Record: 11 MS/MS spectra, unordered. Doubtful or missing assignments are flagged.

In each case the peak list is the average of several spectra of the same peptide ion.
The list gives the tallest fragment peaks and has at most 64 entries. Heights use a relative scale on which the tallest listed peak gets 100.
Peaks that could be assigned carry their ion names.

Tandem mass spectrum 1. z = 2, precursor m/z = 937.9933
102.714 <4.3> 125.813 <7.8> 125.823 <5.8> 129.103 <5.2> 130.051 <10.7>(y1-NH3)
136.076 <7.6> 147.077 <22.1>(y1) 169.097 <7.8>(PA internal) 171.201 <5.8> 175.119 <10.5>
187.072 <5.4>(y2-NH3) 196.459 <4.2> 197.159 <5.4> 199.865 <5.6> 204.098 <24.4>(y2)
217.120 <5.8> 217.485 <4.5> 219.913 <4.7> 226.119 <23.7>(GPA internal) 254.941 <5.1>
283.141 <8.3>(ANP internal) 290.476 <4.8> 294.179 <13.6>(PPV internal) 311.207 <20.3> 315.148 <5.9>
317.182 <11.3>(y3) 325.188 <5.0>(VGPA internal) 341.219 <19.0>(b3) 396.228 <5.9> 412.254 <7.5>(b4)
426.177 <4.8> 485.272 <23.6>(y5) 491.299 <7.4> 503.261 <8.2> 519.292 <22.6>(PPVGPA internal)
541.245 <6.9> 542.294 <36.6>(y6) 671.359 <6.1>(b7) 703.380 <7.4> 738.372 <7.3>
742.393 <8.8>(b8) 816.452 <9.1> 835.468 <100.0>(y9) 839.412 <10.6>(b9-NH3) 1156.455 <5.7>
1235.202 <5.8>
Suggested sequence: LQVAAGMANPSPPVGPALGQ
Reliability: high, 99%

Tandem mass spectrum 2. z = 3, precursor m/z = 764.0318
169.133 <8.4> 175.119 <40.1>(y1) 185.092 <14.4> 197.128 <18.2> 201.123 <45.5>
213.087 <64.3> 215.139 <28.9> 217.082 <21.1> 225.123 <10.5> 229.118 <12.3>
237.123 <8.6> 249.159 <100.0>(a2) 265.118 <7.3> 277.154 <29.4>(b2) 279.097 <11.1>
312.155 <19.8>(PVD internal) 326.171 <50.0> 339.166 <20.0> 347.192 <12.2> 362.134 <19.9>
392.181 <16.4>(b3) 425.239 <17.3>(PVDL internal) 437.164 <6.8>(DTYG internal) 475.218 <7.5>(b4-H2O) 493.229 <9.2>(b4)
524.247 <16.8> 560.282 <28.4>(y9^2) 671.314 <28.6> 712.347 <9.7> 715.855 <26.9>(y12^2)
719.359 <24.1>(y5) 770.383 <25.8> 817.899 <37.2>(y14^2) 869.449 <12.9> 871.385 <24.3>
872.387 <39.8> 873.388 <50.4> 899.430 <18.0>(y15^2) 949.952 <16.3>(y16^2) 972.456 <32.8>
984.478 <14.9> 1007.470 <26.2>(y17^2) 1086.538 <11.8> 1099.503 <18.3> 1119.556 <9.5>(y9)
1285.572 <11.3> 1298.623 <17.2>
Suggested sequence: LYDTYGFPVDLTADVC[+57.0215]RER
Reliability: fairly high, 90%

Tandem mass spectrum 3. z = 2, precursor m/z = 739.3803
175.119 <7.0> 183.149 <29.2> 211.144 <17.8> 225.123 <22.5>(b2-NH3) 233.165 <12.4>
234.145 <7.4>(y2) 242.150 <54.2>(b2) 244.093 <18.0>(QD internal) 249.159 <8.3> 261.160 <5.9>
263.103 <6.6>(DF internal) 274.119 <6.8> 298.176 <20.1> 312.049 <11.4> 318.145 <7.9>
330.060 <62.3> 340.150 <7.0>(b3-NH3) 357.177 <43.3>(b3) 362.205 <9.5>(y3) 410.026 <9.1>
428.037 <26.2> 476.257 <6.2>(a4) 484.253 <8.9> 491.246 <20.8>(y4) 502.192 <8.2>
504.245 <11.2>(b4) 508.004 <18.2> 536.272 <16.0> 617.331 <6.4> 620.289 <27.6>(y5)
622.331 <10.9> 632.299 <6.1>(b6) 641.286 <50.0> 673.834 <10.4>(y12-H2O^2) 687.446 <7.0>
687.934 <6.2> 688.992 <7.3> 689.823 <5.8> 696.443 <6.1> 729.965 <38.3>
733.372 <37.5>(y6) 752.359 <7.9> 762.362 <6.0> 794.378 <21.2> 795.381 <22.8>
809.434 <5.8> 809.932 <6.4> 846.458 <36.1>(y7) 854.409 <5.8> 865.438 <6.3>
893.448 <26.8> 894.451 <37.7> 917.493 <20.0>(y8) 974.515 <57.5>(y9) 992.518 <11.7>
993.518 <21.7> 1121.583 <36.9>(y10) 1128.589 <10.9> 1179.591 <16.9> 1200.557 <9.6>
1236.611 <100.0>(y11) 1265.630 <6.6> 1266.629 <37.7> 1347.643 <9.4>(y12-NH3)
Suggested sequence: LQDFGALLEEQSK
Reliability: high, 99%

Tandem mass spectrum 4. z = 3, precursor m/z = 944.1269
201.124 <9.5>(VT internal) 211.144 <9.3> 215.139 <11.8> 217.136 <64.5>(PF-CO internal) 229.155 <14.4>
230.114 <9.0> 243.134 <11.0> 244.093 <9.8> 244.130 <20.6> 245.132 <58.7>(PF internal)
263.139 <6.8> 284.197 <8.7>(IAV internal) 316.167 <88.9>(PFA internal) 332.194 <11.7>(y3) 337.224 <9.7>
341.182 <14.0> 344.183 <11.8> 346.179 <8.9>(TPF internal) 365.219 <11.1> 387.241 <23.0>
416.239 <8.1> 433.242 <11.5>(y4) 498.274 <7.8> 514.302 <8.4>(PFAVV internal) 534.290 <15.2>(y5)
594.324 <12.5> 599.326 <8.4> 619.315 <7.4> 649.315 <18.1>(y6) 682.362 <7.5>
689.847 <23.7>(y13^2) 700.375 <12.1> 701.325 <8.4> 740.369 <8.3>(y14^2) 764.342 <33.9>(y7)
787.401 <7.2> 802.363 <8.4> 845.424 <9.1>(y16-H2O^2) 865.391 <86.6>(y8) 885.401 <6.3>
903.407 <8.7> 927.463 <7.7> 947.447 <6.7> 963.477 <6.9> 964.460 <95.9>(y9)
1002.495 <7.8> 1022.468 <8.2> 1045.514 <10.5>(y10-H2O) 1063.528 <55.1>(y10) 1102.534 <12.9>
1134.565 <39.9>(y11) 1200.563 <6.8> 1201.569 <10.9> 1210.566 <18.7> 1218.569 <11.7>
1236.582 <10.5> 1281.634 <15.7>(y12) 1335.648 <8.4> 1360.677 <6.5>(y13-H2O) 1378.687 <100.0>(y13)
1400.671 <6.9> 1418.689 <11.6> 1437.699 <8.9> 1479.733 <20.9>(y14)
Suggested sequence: M[+15.9949]IAVTTTSGTGSEVTPFAVVTDDTTGQK
Reliability: medium, 65%
Other possibilities: MIAVTTTSGTGSEVTP[+15.9949]FAVVTDDTTGQK - very low, 25%
These differ only in where the modification sits.

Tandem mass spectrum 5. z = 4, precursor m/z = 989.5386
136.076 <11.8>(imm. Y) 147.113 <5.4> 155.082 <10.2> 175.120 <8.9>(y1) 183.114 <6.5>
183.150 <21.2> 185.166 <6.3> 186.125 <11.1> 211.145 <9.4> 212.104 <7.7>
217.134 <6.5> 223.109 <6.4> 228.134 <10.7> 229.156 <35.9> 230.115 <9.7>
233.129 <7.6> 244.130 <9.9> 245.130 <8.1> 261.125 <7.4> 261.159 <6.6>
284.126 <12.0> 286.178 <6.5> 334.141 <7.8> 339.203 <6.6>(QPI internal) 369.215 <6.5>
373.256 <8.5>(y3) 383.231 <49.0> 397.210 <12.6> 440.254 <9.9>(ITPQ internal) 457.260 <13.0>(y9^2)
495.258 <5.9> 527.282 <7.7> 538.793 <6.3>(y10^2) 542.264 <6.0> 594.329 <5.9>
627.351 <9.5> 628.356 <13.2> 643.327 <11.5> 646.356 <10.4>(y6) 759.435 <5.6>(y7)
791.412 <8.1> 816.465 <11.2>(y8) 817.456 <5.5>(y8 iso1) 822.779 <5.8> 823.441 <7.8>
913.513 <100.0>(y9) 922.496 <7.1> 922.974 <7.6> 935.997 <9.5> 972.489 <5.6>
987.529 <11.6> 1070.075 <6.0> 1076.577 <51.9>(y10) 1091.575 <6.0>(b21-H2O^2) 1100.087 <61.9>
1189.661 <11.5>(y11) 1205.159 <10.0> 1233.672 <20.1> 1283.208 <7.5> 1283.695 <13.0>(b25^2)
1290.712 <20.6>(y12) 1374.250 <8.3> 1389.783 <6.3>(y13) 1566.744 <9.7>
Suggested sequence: LN[+0.9840]TPPAPHGEGELIVHPITPQPIGVVTIYPGISADVVR
Reliability: fairly high, 85%

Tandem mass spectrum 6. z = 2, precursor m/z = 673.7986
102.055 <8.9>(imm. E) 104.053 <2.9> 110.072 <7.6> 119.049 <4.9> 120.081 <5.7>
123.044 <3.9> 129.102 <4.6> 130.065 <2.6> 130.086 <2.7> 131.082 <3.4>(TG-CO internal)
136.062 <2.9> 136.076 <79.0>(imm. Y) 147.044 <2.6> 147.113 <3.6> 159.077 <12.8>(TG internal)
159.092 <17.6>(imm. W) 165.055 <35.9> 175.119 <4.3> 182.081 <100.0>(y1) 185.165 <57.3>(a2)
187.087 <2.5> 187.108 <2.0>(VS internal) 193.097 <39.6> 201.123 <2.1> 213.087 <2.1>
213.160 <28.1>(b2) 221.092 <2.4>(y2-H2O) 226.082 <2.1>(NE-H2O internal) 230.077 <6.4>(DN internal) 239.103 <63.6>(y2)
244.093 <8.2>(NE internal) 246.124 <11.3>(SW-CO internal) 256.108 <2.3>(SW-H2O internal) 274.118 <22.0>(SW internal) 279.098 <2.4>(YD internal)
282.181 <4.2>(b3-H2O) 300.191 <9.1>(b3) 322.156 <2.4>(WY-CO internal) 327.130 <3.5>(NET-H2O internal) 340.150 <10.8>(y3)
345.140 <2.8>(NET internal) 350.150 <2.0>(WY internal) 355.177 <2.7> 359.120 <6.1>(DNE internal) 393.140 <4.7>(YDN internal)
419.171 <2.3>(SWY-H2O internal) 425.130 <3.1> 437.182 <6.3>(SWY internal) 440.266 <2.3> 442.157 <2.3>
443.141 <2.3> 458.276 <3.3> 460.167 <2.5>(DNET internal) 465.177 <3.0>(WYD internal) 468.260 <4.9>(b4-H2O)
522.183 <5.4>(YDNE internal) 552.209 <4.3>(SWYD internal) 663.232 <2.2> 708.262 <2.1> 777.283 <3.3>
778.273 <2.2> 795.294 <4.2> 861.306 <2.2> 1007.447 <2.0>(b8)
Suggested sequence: LVSWYDNETGY
Reliability: high, 99%

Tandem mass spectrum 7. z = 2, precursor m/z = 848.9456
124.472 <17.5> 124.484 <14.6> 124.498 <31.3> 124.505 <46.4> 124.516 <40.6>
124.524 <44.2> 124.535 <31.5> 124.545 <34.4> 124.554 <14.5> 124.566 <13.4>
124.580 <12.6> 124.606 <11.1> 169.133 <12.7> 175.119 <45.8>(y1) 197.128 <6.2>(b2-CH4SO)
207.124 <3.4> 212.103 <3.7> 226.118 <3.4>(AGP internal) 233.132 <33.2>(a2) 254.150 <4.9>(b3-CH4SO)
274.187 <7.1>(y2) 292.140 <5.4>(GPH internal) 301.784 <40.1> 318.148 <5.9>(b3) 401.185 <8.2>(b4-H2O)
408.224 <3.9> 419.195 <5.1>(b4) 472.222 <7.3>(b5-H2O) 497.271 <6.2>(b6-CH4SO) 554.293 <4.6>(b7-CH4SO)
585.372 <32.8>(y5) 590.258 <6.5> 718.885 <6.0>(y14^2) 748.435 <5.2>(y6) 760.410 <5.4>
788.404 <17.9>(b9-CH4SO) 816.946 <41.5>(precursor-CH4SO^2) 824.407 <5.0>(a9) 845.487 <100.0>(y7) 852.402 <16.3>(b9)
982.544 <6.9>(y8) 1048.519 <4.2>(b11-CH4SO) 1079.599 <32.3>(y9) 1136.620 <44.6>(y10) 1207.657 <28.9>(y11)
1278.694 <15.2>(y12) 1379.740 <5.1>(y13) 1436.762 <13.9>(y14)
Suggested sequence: M[+15.9949]LGTAAGPHPYPTIVR
Reliability: high, 99%

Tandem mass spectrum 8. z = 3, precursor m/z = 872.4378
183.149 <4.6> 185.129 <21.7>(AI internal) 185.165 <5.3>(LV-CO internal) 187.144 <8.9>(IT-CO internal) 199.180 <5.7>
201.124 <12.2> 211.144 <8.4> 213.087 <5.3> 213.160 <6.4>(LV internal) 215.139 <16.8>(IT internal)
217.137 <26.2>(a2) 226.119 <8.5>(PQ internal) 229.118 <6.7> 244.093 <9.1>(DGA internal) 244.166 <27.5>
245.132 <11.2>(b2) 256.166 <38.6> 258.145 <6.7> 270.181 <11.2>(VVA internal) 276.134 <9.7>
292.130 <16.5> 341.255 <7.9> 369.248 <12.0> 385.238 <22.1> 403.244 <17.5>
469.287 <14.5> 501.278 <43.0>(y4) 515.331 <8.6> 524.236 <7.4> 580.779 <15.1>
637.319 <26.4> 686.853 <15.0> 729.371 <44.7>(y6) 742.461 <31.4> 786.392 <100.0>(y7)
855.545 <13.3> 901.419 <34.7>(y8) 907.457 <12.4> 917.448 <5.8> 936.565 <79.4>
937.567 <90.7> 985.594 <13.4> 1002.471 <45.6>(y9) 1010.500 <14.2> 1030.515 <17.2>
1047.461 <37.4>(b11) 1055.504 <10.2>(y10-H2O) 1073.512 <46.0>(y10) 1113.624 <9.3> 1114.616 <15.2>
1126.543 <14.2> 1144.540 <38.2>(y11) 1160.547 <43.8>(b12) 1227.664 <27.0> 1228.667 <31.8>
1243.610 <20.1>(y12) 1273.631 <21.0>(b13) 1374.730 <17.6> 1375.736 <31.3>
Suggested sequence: MITGAAQMDGAILVVAATDGPMPQTR
Reliability: fairly high, 90%

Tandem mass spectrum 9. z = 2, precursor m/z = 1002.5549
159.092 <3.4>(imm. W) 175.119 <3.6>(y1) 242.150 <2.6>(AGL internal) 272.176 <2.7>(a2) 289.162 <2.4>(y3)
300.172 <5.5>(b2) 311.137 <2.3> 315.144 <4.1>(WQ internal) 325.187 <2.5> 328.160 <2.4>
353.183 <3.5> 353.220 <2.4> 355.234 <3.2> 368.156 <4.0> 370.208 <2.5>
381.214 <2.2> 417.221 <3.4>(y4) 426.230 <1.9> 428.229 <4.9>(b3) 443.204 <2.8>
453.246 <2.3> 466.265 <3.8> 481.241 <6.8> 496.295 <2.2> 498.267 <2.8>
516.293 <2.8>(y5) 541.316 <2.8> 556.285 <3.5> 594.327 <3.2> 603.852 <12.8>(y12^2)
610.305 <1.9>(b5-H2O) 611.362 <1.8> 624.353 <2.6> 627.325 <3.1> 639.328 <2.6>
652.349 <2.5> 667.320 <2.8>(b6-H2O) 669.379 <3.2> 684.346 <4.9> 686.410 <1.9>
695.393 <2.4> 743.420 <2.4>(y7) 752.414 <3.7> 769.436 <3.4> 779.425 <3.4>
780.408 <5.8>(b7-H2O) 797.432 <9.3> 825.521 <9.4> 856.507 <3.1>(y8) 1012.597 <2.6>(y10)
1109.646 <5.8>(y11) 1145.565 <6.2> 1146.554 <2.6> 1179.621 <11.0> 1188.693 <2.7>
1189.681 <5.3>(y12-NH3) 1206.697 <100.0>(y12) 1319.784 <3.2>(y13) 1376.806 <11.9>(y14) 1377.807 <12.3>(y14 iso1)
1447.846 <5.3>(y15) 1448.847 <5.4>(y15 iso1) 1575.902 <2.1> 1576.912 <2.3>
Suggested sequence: LWQQ[+0.9840]AGLPPGVLNLVQGGR
Reliability: fairly high, 90%
Other possibilities: LWQ[+0.9840]QAGLPPGVLNLVQGGR - very low, 5%
These differ only in where the modification sits.

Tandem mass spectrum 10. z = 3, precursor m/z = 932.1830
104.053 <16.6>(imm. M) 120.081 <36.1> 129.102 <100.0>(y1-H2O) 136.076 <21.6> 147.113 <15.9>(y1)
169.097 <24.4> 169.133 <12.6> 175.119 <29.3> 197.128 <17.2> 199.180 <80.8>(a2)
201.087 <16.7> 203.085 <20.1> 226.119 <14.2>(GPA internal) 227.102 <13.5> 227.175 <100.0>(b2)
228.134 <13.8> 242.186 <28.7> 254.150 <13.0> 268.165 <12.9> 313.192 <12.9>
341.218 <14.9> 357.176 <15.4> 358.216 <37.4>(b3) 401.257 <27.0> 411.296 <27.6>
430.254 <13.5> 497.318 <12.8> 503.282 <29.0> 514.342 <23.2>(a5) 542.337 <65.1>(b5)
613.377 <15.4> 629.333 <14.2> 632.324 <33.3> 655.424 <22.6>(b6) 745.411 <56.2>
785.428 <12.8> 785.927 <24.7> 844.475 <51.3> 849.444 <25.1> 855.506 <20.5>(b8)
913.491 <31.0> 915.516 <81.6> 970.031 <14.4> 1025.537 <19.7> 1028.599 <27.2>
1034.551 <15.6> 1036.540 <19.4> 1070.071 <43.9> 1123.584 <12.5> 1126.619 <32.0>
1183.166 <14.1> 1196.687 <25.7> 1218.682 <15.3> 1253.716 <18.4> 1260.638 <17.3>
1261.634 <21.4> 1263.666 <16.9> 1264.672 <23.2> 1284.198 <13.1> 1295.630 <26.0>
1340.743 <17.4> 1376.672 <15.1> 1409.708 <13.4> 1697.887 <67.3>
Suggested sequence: LLMALIAELKPEMSGPALAVIEN[+0.9840]LEK
Reliability: low, 60%

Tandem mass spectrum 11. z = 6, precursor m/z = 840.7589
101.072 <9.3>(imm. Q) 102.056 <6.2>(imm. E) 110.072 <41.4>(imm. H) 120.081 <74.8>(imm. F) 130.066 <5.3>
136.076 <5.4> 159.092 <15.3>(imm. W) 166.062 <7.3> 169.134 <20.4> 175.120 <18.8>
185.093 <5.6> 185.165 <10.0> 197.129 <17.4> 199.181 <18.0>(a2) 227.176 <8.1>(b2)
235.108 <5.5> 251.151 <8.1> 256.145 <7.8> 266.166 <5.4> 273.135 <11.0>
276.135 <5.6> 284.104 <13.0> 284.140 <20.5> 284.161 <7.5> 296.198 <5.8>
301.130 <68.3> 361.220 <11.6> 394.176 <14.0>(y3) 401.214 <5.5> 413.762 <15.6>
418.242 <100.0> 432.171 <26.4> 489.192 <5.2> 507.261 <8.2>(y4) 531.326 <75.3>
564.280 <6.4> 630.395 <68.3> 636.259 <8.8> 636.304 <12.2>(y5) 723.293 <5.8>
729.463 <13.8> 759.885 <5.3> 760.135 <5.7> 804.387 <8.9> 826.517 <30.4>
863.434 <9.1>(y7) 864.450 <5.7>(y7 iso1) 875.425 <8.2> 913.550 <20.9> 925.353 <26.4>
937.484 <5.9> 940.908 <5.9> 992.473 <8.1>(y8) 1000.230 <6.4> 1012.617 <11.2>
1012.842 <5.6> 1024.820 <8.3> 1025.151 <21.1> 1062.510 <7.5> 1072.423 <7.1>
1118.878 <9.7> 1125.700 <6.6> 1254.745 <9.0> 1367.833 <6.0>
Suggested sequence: LLPWIDGLLDAGEKHFAATGKPLFSSHMIDLSEESLQENIEIC[+57.0215]SK
Reliability: low, 60%

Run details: The biological material was derived from Escherichia coli. Dissociation method: HCD.